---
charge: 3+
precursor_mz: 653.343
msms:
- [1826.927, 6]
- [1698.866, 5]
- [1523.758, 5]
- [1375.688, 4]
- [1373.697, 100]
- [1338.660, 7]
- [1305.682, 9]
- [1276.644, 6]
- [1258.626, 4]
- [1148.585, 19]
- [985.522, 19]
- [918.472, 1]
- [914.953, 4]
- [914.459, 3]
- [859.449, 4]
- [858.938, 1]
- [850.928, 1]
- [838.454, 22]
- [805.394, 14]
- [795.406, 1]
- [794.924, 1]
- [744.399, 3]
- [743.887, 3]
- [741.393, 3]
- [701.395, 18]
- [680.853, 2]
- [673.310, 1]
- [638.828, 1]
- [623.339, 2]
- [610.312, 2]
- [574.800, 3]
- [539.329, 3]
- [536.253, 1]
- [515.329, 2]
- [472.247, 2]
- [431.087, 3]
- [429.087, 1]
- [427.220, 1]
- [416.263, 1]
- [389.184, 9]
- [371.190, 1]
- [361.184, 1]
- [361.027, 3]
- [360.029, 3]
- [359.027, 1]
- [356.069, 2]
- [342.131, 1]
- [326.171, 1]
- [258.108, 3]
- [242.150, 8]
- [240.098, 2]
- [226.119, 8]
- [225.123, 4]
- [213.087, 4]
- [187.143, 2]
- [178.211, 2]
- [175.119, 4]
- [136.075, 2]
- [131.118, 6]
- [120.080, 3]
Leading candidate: IQETLPQYFHGEVLQR (99%)
Modified residues: none
Molecular formula: C89H136N24O26
Backbone bonds with an ion: 12 of 15
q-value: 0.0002
From protein: Sodium- and chloride-dependent glycine transporter 1 (LOC113498019, A0A7E5VZB9)
Residues: 497-512
Residues whose order the peaks leave open: I1-Q2, G11-E12, L14-Q15
Peak assignments: [(1373.70, "y11"), (838.45, "y7"), (985.52, "y8"), (1148.59, "y9"), (701.40, "y6"), (389.18, "int(PQY)"), (242.15, "b2"), (226.12, "int(PQ)"), (1826.93, "y15-H2O"), (1276.64, "y10"), (1698.87, "y14-H2O"), (1258.63, "y10-H2O"), (225.12, "b2-NH3"), (175.12, "y1"), (574.80, "y9²⁺"), (258.11, "int(QE)"), (914.46, "y15-NH3²⁺"), (120.08, "immonium F"), (743.89, "y12²⁺"), (515.33, "y4"), (136.08, "immonium Y"), (240.10, "int(QE-H2O)"), (472.25, "b4"), (416.26, "y3"), (858.94, "y14²⁺"), (371.19, "b3"), (638.83, "y10²⁺"), (536.25, "int(PQYF)"), (673.31, "int(PQYFH)")]

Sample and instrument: Species listed for the study: Spodoptera frugiperda and Trichoplusia ni. The sample: strain: High Five; material: cells; extract: tryptic peptides, high pH reversed-phase prefractionated; method: MaxQuant Andromeda peak list, HCD FTMS. Digestion enzyme: trypsin. Charge deconvolution was applied to those fragments whose charge was readable.